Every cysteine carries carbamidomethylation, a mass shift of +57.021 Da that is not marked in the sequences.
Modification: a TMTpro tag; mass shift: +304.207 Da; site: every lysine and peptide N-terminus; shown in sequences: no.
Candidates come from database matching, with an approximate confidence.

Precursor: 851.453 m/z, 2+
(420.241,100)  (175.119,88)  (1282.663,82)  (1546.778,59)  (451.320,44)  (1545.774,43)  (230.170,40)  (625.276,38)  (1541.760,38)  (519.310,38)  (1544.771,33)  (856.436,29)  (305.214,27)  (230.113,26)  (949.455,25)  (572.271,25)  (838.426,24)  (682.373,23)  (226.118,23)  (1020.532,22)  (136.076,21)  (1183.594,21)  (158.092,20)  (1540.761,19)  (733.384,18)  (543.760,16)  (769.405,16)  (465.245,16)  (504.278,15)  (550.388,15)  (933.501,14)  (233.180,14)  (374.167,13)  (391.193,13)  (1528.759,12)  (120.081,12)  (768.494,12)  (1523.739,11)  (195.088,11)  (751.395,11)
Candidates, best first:
  DVYSSITQLSER, probability 99%
Modifications: only the fixed ones
Formula: C67[13C]7H121N17[15N]2O26
Calculated mass: 1700.8906 Da
Cleavages seen: 9 of 11
Observed mass: 1700.891 Da
Order not fixed by the main ion series: T7-Q8, S10-E11
Annotated peaks:
136.076	imm. Y
158.092	y1-NH3
175.119	y1
230.113	int TQ
305.214	whole tag
374.167	y3-NH3
391.193	y3
420.241	b1
504.278	y4
519.310	b2
682.373	b3
733.384	y6
751.395	b4-H2O
769.405	b4
838.426	b5-H2O
856.436	b5
933.501	y8
1020.532	y9
1183.594	y10
1282.663	y11

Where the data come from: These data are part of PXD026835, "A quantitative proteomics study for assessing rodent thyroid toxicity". Sample from Rattus norvegicus. Conditions of this sample: strain: Wistar (RjHan:WI), male; material: liver; fraction: 2. The peptides result from digestion with trypsin. Mass spectrometer: Q Exactive HF. Fragmentation method: HCD.